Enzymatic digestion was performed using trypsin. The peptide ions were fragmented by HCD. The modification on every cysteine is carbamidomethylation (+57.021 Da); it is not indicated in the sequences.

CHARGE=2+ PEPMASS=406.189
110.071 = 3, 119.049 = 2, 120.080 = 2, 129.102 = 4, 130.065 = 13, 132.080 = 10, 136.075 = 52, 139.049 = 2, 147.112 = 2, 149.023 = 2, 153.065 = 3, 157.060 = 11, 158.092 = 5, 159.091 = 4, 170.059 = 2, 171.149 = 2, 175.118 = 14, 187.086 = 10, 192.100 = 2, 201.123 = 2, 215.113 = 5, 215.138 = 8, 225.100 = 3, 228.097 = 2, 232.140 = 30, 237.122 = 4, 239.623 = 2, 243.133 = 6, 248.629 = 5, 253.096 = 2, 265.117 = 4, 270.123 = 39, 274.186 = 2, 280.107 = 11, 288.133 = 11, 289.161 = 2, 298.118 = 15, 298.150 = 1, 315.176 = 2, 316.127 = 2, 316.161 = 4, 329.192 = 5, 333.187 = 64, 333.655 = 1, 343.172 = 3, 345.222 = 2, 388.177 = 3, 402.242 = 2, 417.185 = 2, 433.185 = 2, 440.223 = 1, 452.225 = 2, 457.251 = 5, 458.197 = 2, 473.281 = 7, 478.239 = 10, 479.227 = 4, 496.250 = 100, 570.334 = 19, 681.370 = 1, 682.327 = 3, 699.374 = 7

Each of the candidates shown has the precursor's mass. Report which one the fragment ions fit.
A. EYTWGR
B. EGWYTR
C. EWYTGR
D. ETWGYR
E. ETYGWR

Pick C, EWYTGR.

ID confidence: near certain, 99%
Matched peaks: y(1) +R = 175.12, y(2) +G = 232.14, y(3) +T = 333.19, y(4) +Y = 496.25, y(4)^2 = 248.63, y(5) +W = 682.33, b(2) +EW = 316.13, y(1)-NH3 = 158.09, y(2)-NH3 = 215.11, y(3)-H2O = 315.18, y(3)-NH3 = 316.16, y(4)-H2O = 478.24, y(4)-NH3 = 479.23, y(4)-H2O^2 = 239.62, b(2)-H2O = 298.12, a(2) = 288.13, internal YT-CO = 237.12, internal YT = 265.12, immonium Y = 136.08, immonium W = 159.09